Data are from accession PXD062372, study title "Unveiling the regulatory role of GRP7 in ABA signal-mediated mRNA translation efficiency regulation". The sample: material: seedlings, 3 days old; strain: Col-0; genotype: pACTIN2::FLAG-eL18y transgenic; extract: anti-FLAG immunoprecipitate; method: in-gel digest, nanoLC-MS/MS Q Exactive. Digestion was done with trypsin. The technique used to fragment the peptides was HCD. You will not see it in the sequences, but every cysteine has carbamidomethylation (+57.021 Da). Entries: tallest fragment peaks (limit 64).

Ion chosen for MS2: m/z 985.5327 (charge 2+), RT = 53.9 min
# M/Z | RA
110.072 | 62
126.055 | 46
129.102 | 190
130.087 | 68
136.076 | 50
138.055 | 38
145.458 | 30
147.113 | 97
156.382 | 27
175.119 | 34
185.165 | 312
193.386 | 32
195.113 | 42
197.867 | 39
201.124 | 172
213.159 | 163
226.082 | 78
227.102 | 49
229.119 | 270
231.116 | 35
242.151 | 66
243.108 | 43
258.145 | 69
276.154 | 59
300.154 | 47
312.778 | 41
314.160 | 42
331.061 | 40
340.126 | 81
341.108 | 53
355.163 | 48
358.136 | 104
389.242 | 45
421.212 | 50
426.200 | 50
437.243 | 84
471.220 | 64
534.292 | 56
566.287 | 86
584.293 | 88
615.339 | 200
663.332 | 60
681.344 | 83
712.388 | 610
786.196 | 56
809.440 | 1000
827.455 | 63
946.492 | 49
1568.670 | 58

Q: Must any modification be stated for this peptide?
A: No, none.

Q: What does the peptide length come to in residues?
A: The peptide is 17 residues long.

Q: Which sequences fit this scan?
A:
* VLQNDIDLLHPPPELEK: 99%

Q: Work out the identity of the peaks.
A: {"y_7+": 809.440, "y_6+": 712.388, "a_2+": 185.165, "DI internal": 229.119, "y_5+": 615.339, "y_1-H2O+": 129.102, "DI-CO internal": 201.124, "b_2+": 213.159, "QND internal": 358.136, "y_1+": 147.113, "b_4-H2O+": 437.243, "y_2-H2O+": 258.145, "y_1-NH3+": 130.087, "LQ internal": 242.151, "LQND internal": 471.220, "immonium H": 110.072, "PPPELE internal": 663.332, "y_2+": 276.154, "PPPEL internal": 534.292, "PE internal": 227.102, "y_8+": 946.492, "y_3+": 389.242, "QN internal": 243.108, "PP internal": 195.113}

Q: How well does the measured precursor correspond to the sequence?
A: The calculated m/z comes out at 985.5333, for an error of -0.6 ppm.

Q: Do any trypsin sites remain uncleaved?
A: No, none.

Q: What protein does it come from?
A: Small ribosomal subunit protein eS27w (RPS27D, Q8L953), residues 2 to 18.

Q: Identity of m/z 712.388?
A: Peak m/z 712.388 -> y_6+: the last 6 residues (PPELEK), charge 1+.